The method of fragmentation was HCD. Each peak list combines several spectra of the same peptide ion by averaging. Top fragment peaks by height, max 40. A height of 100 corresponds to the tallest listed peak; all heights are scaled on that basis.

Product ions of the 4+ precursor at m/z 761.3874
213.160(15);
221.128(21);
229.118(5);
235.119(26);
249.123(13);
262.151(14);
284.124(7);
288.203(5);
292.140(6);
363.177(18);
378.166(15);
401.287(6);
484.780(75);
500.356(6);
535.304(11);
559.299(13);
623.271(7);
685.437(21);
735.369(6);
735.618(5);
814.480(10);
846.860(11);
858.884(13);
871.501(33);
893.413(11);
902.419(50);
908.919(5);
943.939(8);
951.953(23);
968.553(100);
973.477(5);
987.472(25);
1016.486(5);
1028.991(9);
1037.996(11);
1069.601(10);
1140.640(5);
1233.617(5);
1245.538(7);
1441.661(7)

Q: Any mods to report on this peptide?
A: No modifications to list.

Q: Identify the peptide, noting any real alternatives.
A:
  PHGAPVPENFRLEEDDVATPGEGQVLLR: 99%

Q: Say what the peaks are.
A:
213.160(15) [internal VL];
221.128(21) [?];
229.118(5) [?];
235.119(26) [b2];
249.123(13) [?];
262.151(14) [?];
284.124(7) [internal PGE];
288.203(5) [y2];
292.140(6) [b3];
363.177(18) [b4];
378.166(15) [?];
401.287(6) [y3];
484.780(75) [y9++];
500.356(6) [y4];
535.304(11) [y10++];
559.299(13) [b6];
623.271(7) [?];
685.437(21) [y6];
735.369(6) [?];
735.618(5) [?];
814.480(10) [y7];
846.860(11) [?];
858.884(13) [?];
871.501(33) [y8];
893.413(11) [b16-H2O++];
902.419(50) [b16++];
908.919(5) [?];
943.939(8) [?];
951.953(23) [b17++];
968.553(100) [y9];
973.477(5) [?];
987.472(25) [b18++];
1016.486(5) [?];
1028.991(9) [b19-H2O++];
1037.996(11) [b19++];
1069.601(10) [y10];
1140.640(5) [y11];
1233.617(5) [y22-H2O++];
1245.538(7) [?];
1441.661(7) [?]

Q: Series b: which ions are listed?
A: b2, b3, b4, b6, b16, b17, b18 and b19.

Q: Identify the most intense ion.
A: The m/z 968.553 peak is y9, meaning the last 9 residues (PGEGQVLLR), charge 1+.

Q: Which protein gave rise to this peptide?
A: NADPH-dependent curcumin reductase (curA, P76113), residues 17 to 44.

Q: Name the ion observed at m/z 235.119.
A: The peak at m/z 235.119 is b2: the first 2 residues (PH), charge 1+.